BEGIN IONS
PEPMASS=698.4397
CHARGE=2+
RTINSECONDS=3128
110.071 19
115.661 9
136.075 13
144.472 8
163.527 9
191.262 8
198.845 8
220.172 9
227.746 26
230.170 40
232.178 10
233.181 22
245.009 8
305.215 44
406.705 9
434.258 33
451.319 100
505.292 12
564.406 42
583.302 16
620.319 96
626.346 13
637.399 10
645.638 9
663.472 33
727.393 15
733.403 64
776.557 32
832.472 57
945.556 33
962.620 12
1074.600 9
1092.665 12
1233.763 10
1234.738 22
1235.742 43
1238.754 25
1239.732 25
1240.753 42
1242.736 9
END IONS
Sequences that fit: {"[TMTpro]-EADIVIK[TMTpro]": 0.99}
Modified residues: a TMTpro tag on the N-terminus and a TMTpro tag on K7; Calculated monoisotopic mass: 1394.8630 Da; Explained intensity: 55%; Cleavages seen: 6 of 6; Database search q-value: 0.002; Source protein: RNA polymerase II-associated protein 3 (RPAP3, Q9H6T3); Location: 258-264; Measured neutral mass: 1394.865 Da; Residues whose order the peaks leave open: none
Annotation: {"305.215": "intact tag", "434.258": "b1", "451.319": "y1", "505.292": "b2", "564.406": "y2", "620.319": "b3", "663.472": "y3", "733.403": "b4", "776.557": "y4", "832.472": "b5", "945.556": "b6", "962.620": "y6"}

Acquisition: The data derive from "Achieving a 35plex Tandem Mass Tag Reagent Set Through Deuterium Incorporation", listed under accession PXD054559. Sample species: Homo sapiens. The sample: material: cells. Cleavage enzyme: trypsin. Precursors were fragmented using HCD.